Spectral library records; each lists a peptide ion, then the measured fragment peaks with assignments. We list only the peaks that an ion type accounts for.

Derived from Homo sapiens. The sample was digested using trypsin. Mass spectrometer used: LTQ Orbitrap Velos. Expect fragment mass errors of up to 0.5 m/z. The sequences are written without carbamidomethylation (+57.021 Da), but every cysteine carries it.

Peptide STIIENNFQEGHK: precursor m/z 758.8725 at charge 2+
m/z 266.14 (2.4) (y2-H2O)
m/z 284.09 (20.8) (y2 or b3-H2O)
m/z 302.09 (8.8) (b3)
m/z 341.11 (12.1) (y3)
m/z 387.13 (5.2) (a4)
m/z 397.15 (4.0) (b4-H2O)
m/z 415.21 (9.0) (b4)
m/z 452.20 (5.3) (y4-H2O)
m/z 470.20 (13.7) (y4)
m/z 471.24 (5.9) (y4 isotope)
m/z 516.23 (6.8) (a5)
m/z 526.22 (6.6) (b5-H2O)
m/z 527.18 (11.2) (b5-NH3)
m/z 542.84 (8.8) (y9-H2O++)
m/z 544.14 (8.2) (b5)
m/z 598.29 (15.6) (y5)
m/z 608.38 (61.3) (y10++)
m/z 640.28 (25.2) (b6-H2O)
m/z 664.91 (50.9) (y11++)
m/z 750.02 (100.0) (parent-H2O++)
m/z 842.35 (4.5) (y7-NH3)
m/z 859.33 (22.3) (y7)
m/z 860.34 (9.6) (y7 isotope)
m/z 902.32 (4.3) (b8-NH3)
m/z 919.36 (6.8) (b8)
m/z 956.34 (15.1) (y8-NH3)
m/z 957.33 (7.1) (y8-NH3 isotope)
m/z 973.35 (58.3) (y8)
m/z 974.35 (30.5) (y8 isotope)
m/z 1030.37 (3.4) (b9-NH3)
m/z 1047.33 (4.1) (b9)
m/z 1084.35 (10.6) (y9-H2O)
m/z 1085.34 (14.4) (y9-NH3)
m/z 1086.40 (8.7) (y9-NH3 isotope)
m/z 1102.34 (68.9) (y9)
m/z 1103.38 (36.8) (y9 isotope)
m/z 1159.48 (3.3) (b10-NH3)
m/z 1160.50 (2.6) (b10-NH3 isotope)
m/z 1176.46 (4.8) (b10)
m/z 1177.43 (2.9) (b10 isotope)
m/z 1198.38 (7.5) (y10-NH3)
m/z 1199.43 (5.0) (y10-NH3 isotope)
m/z 1215.43 (25.5) (y10)
m/z 1233.46 (2.1) (b11)
m/z 1328.57 (2.3) (y11)
m/z 1329.60 (2.1) (y11 isotope)
m/z 1353.56 (1.5) (b12-NH3)
m/z 1354.62 (1.4) (b12-NH3 isotope)
m/z 1370.41 (8.7) (b12)
m/z 1371.51 (7.1) (b12 isotope)
Confidence: 99%

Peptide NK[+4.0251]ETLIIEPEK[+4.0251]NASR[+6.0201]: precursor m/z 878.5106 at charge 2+
m/z 358.23 (4.6) (b3-H2O)
m/z 376.13 (5.4) (b3)
m/z 453.20 (3.7) (y4)
m/z 477.19 (3.5) (b4)
m/z 572.27 (8.7) (b5-H2O)
m/z 585.32 (13.2) (y5)
m/z 590.30 (15.1) (b5)
m/z 675.38 (4.9) (a6)
m/z 685.35 (11.0) (b6-H2O)
m/z 690.71 (10.3) (y12++)
m/z 703.37 (31.0) (b6)
m/z 704.38 (11.0) (b6 isotope)
m/z 746.38 (12.2) (y13-H2O++)
m/z 755.54 (28.9) (y13++)
m/z 811.40 (86.6) (y7)
m/z 812.41 (24.6) (y7 isotope)
m/z 816.43 (31.4) (b7)
m/z 869.09 (53.1) (parent-H2O++)
m/z 922.38 (7.2) (y8-H2O)
m/z 927.44 (6.2) (b8-H2O)
m/z 940.41 (71.4) (y8)
m/z 941.42 (24.0) (y8 isotope)
m/z 945.46 (25.7) (b8)
m/z 946.44 (10.9) (b8 isotope)
m/z 1035.50 (1.9) (y9-H2O)
m/z 1053.46 (100.0) (y9)
m/z 1054.46 (45.3) (y9 isotope)
m/z 1148.61 (2.4) (y10-H2O)
m/z 1166.54 (60.4) (y10)
m/z 1167.54 (30.2) (y10 isotope)
m/z 1171.52 (4.8) (b10)
m/z 1172.54 (2.2) (b10 isotope)
m/z 1279.62 (16.7) (y11)
m/z 1280.60 (9.2) (y11 isotope)
m/z 1303.59 (2.1) (b11)
m/z 1380.64 (18.2) (y12)
m/z 1381.62 (11.3) (y12 isotope)
m/z 1509.67 (7.5) (y13)
m/z 1510.65 (5.3) (y13 isotope)
m/z 1575.70 (1.5) (b14)
m/z 1576.75 (1.1) (b14 isotope)
Confidence: 99%

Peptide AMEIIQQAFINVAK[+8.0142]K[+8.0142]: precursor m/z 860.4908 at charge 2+
m/z 314.11 (7.6) (b3-H2O)
m/z 332.09 (29.1) (b3)
m/z 362.28 (15.6) (y3)
m/z 417.17 (12.3) (a4)
m/z 427.20 (11.9) (b4-H2O)
m/z 445.17 (41.4) (b4)
m/z 446.21 (13.0) (b4 isotope)
m/z 461.27 (16.7) (y4)
m/z 558.25 (29.1) (b5)
m/z 575.33 (50.5) (y5)
m/z 576.34 (16.1) (y5 isotope)
m/z 638.53 (35.7) (y11++)
m/z 658.36 (27.6) (a6)
m/z 686.32 (25.3) (b6)
m/z 688.46 (46.5) (y6)
m/z 689.44 (21.5) (y6 isotope)
m/z 695.09 (53.3) (y12++)
m/z 759.58 (58.9) (y13++)
m/z 835.54 (79.8) (y7)
m/z 851.15 (88.4) (parent-H2O++)
m/z 906.53 (100.0) (y8)
m/z 907.51 (39.2) (y8 isotope)
m/z 1034.55 (90.2) (y9)
m/z 1035.54 (45.6) (y9 isotope)
m/z 1145.52 (61.2) (b10)
m/z 1146.53 (40.9) (b10 isotope)
m/z 1162.56 (96.7) (y10)
m/z 1163.58 (47.3) (y10 isotope)
m/z 1259.52 (10.4) (b11)
m/z 1275.63 (61.0) (y11)
m/z 1276.62 (35.8) (y11 isotope)
m/z 1358.57 (22.5) (b12)
m/z 1359.61 (17.4) (b12 isotope)
m/z 1388.74 (8.6) (y12)
m/z 1389.72 (8.3) (y12 isotope)
m/z 1412.63 (4.9) (b13-NH3)
m/z 1517.70 (4.9) (y13)
Confidence: 99%

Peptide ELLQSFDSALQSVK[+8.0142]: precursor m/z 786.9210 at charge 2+
m/z 243.05 (4.4) (b2)
m/z 254.13 (2.3) (y2)
m/z 338.14 (8.8) (b3-H2O)
m/z 341.18 (18.7) (y3)
m/z 356.19 (6.2) (b3)
m/z 451.25 (5.4) (y4-H2O)
m/z 452.21 (6.6) (y4-NH3)
m/z 466.23 (12.5) (b4-H2O)
m/z 469.25 (17.4) (y4)
m/z 470.20 (5.2) (y4 isotope)
m/z 484.26 (12.6) (b4)
m/z 485.30 (4.5) (b4 isotope)
m/z 553.28 (17.5) (b5-H2O)
m/z 571.26 (12.7) (b5)
m/z 582.33 (24.8) (y5)
m/z 609.41 (26.1) (y11++)
m/z 653.38 (16.2) (y6)
m/z 665.95 (73.5) (y12++)
m/z 740.40 (39.0) (y7)
m/z 777.64 (43.5) (parent-H2O++)
m/z 833.40 (21.1) (b7)
m/z 834.52 (14.2) (b7 isotope)
m/z 855.40 (62.4) (y8)
m/z 856.43 (24.9) (y8 isotope)
m/z 1002.46 (52.9) (y9)
m/z 1003.42 (24.4) (y9 isotope)
m/z 1086.44 (11.8) (b10-H2O)
m/z 1089.46 (100.0) (y10)
m/z 1090.46 (45.7) (y10 isotope)
m/z 1217.49 (29.2) (y11)
m/z 1218.47 (16.1) (y11 isotope)
m/z 1232.47 (13.0) (b11)
m/z 1233.45 (8.6) (b11 isotope)
m/z 1319.53 (3.3) (b12)
m/z 1320.51 (3.4) (b12 isotope)
m/z 1418.57 (5.3) (b13)
m/z 1419.54 (5.7) (b13 isotope)
Confidence: 99%

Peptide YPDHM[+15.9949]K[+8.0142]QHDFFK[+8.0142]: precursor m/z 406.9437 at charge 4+
m/z 136.07 (9.1) (imm(Y))
m/z 376.14 (4.9) (b3)
m/z 455.63 (10.7) (y10+++)
m/z 481.99 (28.9) (y11-H2O+++)
m/z 488.04 (100.0) (y11+++)
m/z 556.85 (2.8) (y8++)
m/z 564.27 (2.5) (y4)
m/z 625.40 (2.0) (y9++)
Confidence: 98%